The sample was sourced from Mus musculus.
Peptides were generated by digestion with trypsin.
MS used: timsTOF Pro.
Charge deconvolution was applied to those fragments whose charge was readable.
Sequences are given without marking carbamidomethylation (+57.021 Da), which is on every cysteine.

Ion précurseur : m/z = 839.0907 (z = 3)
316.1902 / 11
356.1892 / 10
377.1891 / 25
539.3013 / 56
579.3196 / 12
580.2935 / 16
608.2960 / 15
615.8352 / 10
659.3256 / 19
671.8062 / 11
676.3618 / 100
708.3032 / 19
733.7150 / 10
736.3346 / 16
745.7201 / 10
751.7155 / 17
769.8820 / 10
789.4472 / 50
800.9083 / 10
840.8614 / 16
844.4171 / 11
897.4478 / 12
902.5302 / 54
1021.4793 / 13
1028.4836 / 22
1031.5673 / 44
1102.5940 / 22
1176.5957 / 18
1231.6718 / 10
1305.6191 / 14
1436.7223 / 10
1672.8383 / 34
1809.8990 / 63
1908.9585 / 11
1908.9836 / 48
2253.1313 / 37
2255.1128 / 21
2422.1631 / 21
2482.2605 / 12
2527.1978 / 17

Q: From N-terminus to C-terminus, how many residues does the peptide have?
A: Residues: 22.

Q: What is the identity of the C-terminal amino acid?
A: R (arginine).

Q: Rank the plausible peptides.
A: YVGTWVHGQQEGAAELIHLNHR [near certain, 99%]

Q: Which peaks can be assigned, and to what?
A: 676.3618 = y5, 1809.8990 = y16, 539.3013 = y4, 902.5302 = y7, 789.4472 = y6, 1908.9836 = y17, 1031.5673 = y8, 2253.1313 = y20, 1672.8383 = y15, 1028.4836 = b9, 1102.5940 = y9, 659.3256 = y5-NH3, 1176.5957 = y21++, 671.8062 = b12++, 615.8352 = y11++

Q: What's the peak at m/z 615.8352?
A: m/z 615.8352 is labelled y11++, which refers to the last 11 residues (GAAELIHLNHR), charge 2+.

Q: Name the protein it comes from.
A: Radial spoke head 1 homolog (Rsph1, Q8VIG3), residues 137 to 158.